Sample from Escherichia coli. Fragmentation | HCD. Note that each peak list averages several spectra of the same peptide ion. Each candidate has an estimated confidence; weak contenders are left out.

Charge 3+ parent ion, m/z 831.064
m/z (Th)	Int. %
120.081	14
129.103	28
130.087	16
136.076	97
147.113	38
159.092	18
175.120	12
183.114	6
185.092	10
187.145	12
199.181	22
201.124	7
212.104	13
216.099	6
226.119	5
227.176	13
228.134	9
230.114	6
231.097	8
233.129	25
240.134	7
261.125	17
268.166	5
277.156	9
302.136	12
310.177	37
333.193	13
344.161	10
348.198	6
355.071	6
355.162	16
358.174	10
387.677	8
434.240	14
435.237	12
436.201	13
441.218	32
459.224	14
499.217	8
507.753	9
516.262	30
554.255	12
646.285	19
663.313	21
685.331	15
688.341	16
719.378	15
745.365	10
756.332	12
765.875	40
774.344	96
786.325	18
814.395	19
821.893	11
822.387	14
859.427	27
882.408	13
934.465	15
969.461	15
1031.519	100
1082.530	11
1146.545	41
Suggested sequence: YPAADGAQPPYTIDPNTGEVTWK 90%
Elemental formula: C113H163N27O37
Matched peaks:
mz,ion
129.103,y1-18
130.087,y1-17
136.076,immonium Y
147.113,y1
159.092,immonium W
183.114,VT-18 internal
201.124,VT internal
212.104,PN internal
216.099,NT internal
226.119,QP internal
233.129,a2
240.134,PAA internal
261.125,b2
333.193,y2
355.162,PAAD internal
358.174,PPY internal
434.240,y3
459.224,y8-17^2
499.217,PNTGE internal
507.753,y9-17^2
516.262,y9^2
646.285,b7
719.378,y6
756.332,b8-18
774.344,b8
859.427,y15^2
934.465,y8
1031.519,y9
1146.545,y10